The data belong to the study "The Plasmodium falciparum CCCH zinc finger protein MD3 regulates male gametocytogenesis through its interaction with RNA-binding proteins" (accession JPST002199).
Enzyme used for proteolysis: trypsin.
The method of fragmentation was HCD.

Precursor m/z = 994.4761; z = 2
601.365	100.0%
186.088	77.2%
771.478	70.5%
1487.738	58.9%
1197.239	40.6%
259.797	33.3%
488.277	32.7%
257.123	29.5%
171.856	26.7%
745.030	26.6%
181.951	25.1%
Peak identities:
601.365 → y5
186.088 → b2
771.478 → y7
488.277 → y4
257.123 → b3
Putative peptide: ANANMGNNNMNAGILNNIK
Conf.: probable
Modified residues: none; Elemental formula: C79H134N28O28S2; Theoretical neutral mass: 1986.9364 Da; Cleavages seen: 5 of 18